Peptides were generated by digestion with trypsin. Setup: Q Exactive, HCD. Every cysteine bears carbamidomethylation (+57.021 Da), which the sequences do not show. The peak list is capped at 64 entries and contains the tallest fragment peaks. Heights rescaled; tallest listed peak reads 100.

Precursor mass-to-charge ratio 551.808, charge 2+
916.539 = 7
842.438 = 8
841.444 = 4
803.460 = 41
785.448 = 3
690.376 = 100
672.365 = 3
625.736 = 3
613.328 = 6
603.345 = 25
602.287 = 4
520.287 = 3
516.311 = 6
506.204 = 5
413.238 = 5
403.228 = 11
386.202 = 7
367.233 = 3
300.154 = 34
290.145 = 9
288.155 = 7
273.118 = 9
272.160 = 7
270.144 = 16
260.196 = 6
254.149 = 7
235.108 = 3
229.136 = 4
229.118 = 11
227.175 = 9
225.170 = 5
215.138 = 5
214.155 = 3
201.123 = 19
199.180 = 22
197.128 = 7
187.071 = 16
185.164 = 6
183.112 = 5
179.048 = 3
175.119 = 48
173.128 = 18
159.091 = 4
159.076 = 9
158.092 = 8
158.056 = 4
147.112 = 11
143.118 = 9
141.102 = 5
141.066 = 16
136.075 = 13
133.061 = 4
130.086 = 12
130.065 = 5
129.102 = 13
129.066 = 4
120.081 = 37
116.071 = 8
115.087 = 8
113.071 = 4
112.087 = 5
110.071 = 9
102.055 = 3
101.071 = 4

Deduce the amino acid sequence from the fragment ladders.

With m/z 551.808 and charge 2+, the precursor has a neutral mass of 1101.601 Da.

Take water plus a proton (19.018) as the start and read the y series from the C-terminus:
y1 175.119: +156.101 = R
y2 290.145: +115.026 = D
y3 403.228: +113.083 = L/I
y4 516.311: +113.083 = L/I
y5 603.345: +87.034 = S
y6 690.376: +87.031 = S
y7 803.460: +113.084 = L/I
y8 916.539: +113.079 = L/I
Gap between the last y ion and the whole peptide (MH+): 186.07 = a gap consistent with W, or A + D, or E + G

b ladder, read from the N-terminal end, beginning with a proton (1.007):
b? 187.071: +186.064 = a gap consistent with W, or A + D, or E + G
b? 300.154: +113.083 = L/I
b? 413.238: +113.084 = L/I

What the steps support is [186.064 Da]LLSSLLDR; they leave the rest open. L = Leu or Ile.

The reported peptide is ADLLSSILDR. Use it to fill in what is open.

AD accounts for the 186.064 gap (calc. 186.064).
The peptide's calculated mass is 1101.603 Da.

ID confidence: 99%
Labelled peaks: 112.09 = imm(R-NH3) | 158.09 = y1-NH3 | 159.08 = a2 | 173.13 = internal LS-CO | 175.12 = y1 | 183.11 = internal LS-H2O | 187.07 = b2 | 199.18 = internal LL-CO | 201.12 = internal LS | 227.18 = internal LL | 229.12 = internal DL | 270.14 = internal LSS-H2O | 272.16 = a3 | 273.12 = y2-NH3 | 288.16 = internal LSS | 290.15 = y2 | 300.15 = b3 | 386.20 = y3-NH3 | 403.23 = y3 | 413.24 = b4 | 516.31 = y4 | 603.35 = y5 | 672.37 = y6-H2O | 690.38 = y6 | 785.45 = y7-H2O | 803.46 = y7 | 916.54 = y8